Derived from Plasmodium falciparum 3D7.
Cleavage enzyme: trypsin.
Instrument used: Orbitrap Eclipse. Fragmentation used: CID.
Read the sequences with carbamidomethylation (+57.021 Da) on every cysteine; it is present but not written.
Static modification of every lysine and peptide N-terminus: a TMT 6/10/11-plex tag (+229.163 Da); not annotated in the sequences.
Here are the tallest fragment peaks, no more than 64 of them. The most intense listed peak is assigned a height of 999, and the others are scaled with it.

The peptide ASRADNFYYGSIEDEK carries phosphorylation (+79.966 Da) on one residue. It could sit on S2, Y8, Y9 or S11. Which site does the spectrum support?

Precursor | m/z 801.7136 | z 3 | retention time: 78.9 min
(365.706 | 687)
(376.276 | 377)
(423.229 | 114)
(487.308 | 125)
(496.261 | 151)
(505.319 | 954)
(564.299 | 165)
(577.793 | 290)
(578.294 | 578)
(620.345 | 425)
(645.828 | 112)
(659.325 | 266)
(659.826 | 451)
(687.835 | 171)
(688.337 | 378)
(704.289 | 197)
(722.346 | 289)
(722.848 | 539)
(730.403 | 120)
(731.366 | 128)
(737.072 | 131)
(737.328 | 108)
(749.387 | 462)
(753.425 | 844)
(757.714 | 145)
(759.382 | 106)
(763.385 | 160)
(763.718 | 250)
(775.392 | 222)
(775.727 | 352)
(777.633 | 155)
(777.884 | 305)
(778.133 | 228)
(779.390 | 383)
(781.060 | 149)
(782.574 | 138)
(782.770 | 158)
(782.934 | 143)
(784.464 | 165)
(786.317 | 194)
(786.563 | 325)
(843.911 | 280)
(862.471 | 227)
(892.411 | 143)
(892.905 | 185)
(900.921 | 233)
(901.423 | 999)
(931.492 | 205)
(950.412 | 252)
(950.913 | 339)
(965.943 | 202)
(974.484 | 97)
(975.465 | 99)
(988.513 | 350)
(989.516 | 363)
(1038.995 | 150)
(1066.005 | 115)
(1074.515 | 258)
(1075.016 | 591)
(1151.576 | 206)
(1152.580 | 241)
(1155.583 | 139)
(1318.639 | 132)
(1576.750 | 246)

There is a fit between b(9)++ at 659.325 and b(10)++ at 687.835 and S11, and none between b(9)++ at 659.325 and b(10)++ at 687.835 and Y9. Take b(8)++ at 577.793, b(9)++ at 659.325 and b(10)++ at 687.835: this evidence fits S11 and not Y8. The site that agrees with b(5)++ at 365.706, b(8)++ at 577.793 and b(9)++ at 659.325 is S11 and not S2. S11 carries the modification: ASRADNFYYGS(+79.97)IEDEK.

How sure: 0.99
Fragment annotation:
| m/z | ion |
|---|---|
| 365.71 | b(5)++ |
| 376.28 | y(1)+ |
| 423.23 | y(5)-NH3++ |
| 487.31 | y(2)-H2O+ |
| 496.26 | b(7)++ |
| 505.32 | y(2)+ |
| 577.79 | b(8)++ |
| 620.35 | y(3)+ |
| 659.33 | b(9)++ |
| 687.84 | b(10)++ |
| 722.35 | b(11)-H3PO4++ |
| 730.40 | b(5)+ |
| 749.39 | y(4)+ |
| 862.47 | y(5)+ |
| 900.92 | b(14)-H3PO4++ |
| 931.49 | y(6)-H3PO4+ |
| 974.48 | b(7)-NH3+ |
| 988.51 | y(7)-H3PO4+ |
| 989.52 | y(7)-H3PO4+ iso1 |
| 1151.58 | y(8)-H3PO4+ |
| 1152.58 | y(8)-H3PO4+ iso1 |